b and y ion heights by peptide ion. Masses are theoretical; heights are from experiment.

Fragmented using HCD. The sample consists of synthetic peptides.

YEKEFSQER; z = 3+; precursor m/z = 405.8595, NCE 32
<peaks>
175.119  52 <y1>
216.614  1 <y3(2+)>
260.130  2 <y4(2+)>
275.629  2 <b4(2+)>
293.113  11 <b2>
304.162  50 <y2>
421.208  3 <b3>
432.220  65 <y3>
462.233  23 <y7(2+)>
519.252  100 <y4>
526.754  4 <y8(2+)>
550.251  14 <b4>
666.321  70 <y5>
697.319  2 <b5>
795.363  78 <y6>
</peaks>

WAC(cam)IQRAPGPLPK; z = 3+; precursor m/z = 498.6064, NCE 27
<peaks>
147.113  4 <y1>
244.166  27 <y2>
258.124  10 <b2>
408.203  1 <b6(2+)>
418.154  3 <b3>
418.261  3 <y8(2+)>
443.721  2 <b7(2+)>
482.290  8 <y9(2+)>
520.758  2 <b9(2+)>
538.832  16 <y10(2+)>
608.377  7 <y6>
618.848  78 <y11(2+)>
625.827  2 <b11(2+)>
654.366  100 <y12(2+)>
674.353  2 <b12(2+)>
679.414  2 <y7>
886.435  1 <b7>
</peaks>

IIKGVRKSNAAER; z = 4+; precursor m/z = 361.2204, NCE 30
<peaks>
175.119  10 <y1>
227.175  2 <b2>
304.162  9 <y2>
363.204  2 <y10(3+)>
375.199  15 <y3>
405.902  26 <y11(3+)>
443.597  14 <y12(3+)>
446.236  6 <y4>
466.257  1 <y8(2+)>
515.791  4 <y9(2+)>
544.302  100 <y10(2+)>
560.279  1 <y5>
608.349  41 <y11(2+)>
647.311  2 <y6>
775.406  2 <y7>
</peaks>

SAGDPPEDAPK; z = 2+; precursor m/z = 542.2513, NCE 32
<peaks>
159.076  42 <b2>
216.098  11 <b3>
244.166  5 <y2>
315.203  4 <y3>
328.666  1 <y6(2+)>
331.125  18 <b4>
377.193  47 <y7(2+)>
428.178  1 <b5>
430.230  3 <y4>
434.706  1 <y8(2+)>
559.272  1 <y5>
656.325  17 <y6>
753.378  100 <y7>
868.405  2 <y8>
925.426  11 <y9>
</peaks>

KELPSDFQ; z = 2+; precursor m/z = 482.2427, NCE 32
<peaks>
147.076  100 <y1>
258.145  12 <b2>
294.145  22 <y2>
371.229  56 <b3>
409.172  2 <y3>
555.314  5 <b5>
593.257  30 <y5>
670.341  60 <b6>
817.409  21 <b7>
</peaks>

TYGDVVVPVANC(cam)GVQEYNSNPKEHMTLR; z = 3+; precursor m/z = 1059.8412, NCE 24
<peaks>
437.167  9 <b4>
536.235  15 <b5>
635.304  26 <b6>
734.372  20 <b7>
1088.997  4 <y18(2+)>
1124.515  4 <y19(2+)>
1222.576  100 <y21(2+)>
1272.110  24 <y22(2+)>
1321.644  11 <y23(2+)>
1457.203  4 <y26(2+)>
</peaks>

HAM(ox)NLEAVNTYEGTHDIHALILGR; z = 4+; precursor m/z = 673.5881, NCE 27
<peaks>
175.119  3 <y1>
209.103  7 <b2>
232.140  6 <y2>
235.594  1 <b4(2+)>
292.136  14 <b5(2+)>
345.224  12 <y3>
356.139  1 <b3>
356.658  26 <b6(2+)>
390.248  12 <y7(2+)>
392.176  36 <b7(2+)>
434.914  4 <y12(3+)>
441.711  17 <b8(2+)>
446.790  29 <y8(2+)>
458.309  14 <y4>
470.182  16 <b4>
477.928  3 <y13(3+)>
498.732  4 <b9(2+)>
504.303  3 <y9(2+)>
532.283  16 <y14(3+)>
549.256  33 <b10(2+)>
565.965  14 <y15(3+)>
571.393  14 <y5>
572.833  10 <y10(2+)>
583.266  22 <b5>
603.980  32 <y16(3+)>
623.357  7 <y11(2+)>
637.002  12 <y17(3+)>
642.430  26 <y6>
651.867  64 <y12(2+)>
660.681  6 <y18(3+)>
683.974  9 <b18(3+)>
703.696  1 <y19(3+)>
707.653  10 <b19(3+)>
712.308  45 <b6>
716.389  74 <y13(2+)>
745.348  3 <b20(3+)>
779.489  10 <y7>
783.345  100 <b7>
797.920  83 <y14(2+)>
828.416  3 <y22(3+)>
848.444  52 <y15(2+)>
882.414  39 <b8>
892.573  7 <y8>
900.386  14 <b16(2+)>
905.466  88 <y16(2+)>
955.000  10 <y17(2+)>
956.928  4 <b17(2+)>
990.518  13 <y18(2+)>
996.457  13 <b9>
1007.600  6 <y9>
1055.040  3 <y19(2+)>
1097.504  6 <b10>
1144.659  3 <y10>
1302.728  1 <y12>
</peaks>

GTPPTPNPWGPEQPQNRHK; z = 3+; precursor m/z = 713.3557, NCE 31
<peaks>
147.113  19 <y1>
159.076  10 <b2>
284.172  10 <y2>
390.217  32 <y6(2+)>
454.246  7 <y7(2+)>
554.316  7 <y4>
567.294  15 <y9(2+)>
595.805  15 <y10(2+)>
682.374  10 <y5>
688.845  5 <y11(2+)>
737.371  66 <y12(2+)>
762.378  15 <b8>
779.427  100 <y6>
794.392  15 <y13(2+)>
842.919  80 <y14(2+)>
893.443  19 <y15(2+)>
907.486  14 <y7>
941.969  46 <y16(2+)>
990.495  31 <y17(2+)>
1133.581  17 <y9>
1190.603  20 <y10>
1473.735  12 <y12>
</peaks>

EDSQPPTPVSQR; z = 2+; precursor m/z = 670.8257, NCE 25
<peaks>
175.119  1 <y1>
245.077  5 <b2>
332.109  2 <b3>
390.210  6 <y3>
392.719  1 <y7(2+)>
441.246  99 <y8(2+)>
460.167  18 <b4>
548.791  1 <y10(2+)>
557.220  3 <b5>
586.331  17 <y5>
687.378  1 <y6>
755.321  4 <b7>
784.431  16 <y7>
881.484  100 <y8>
951.442  2 <b9>
</peaks>

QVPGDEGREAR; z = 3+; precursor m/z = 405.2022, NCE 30
<peaks>
175.119  4 <y1>
228.134  4 <b2>
246.156  10 <y2>
294.664  8 <y5(2+)>
359.186  23 <y6(2+)>
375.199  1 <y3>
416.699  5 <y7(2+)>
445.210  21 <y8(2+)>
484.725  3 <b9(2+)>
493.736  100 <y9(2+)>
543.270  1 <y10(2+)>
</peaks>

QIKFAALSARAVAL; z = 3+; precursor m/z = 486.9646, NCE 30
<peaks>
132.102  59 <y1>
203.139  34 <y2>
242.150  17 <b2>
302.207  9 <y3>
330.197  4 <b6(2+)>
370.245  3 <b3>
373.245  4 <y4>
400.753  2 <y8(2+)>
517.313  4 <b4>
529.346  6 <y5>
543.825  6 <b10(2+)>
579.343  10 <b11(2+)>
588.350  6 <b5>
600.383  24 <y6>
609.372  2 <y12(2+)>
628.877  13 <b12(2+)>
659.388  22 <b6>
664.396  10 <b13(2+)>
687.415  100 <y7>
772.472  2 <b7>
800.499  17 <y8>
859.504  3 <b8>
871.536  3 <y9>
1086.642  4 <b10>
</peaks>